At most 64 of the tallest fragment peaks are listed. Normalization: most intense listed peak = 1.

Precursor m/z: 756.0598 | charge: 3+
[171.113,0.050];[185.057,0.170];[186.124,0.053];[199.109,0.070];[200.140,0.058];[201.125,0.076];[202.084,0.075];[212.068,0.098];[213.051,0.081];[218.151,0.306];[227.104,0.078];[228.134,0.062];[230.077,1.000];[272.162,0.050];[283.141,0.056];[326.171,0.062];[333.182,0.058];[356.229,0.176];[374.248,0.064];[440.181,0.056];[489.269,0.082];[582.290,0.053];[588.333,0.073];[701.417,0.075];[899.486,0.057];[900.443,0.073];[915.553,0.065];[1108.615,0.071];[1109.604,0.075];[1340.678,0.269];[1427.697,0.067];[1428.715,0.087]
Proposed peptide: DNIGGVGLLSPELTKEFYDAK
Est. probability: 90%
Elemental formula: C102H160N24O34
Mass error: +2.1 ppm
Matched intensity: 66%
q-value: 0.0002
Neutral mass: 2265.158 Da
Residues whose order the peaks leave open: D1-N2, I3-L9, P11-T14, K15-Y18, A20-K21
Fragment ions:
  171.113 internal IG
  199.109 internal PE-CO
  200.140 y2-H2O+
  201.125 y2-NH3+
  202.084 a2+
  212.068 b2-H2O+
  213.051 b2-NH3+
  218.151 y2+
  227.104 internal PE
  228.134 internal NI
  230.077 b2+
  333.182 y3+
  440.181 b5-NH3+
  900.443 y7+
  1340.678 y11+
  1427.697 y12+

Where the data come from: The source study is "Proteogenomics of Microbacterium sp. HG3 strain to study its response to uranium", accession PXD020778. The sample originates from Microbacterium sp. Recorded for this sample: strain: HG3. Proteins were cut into peptides with trypsin. Data were collected on Q Exactive HF.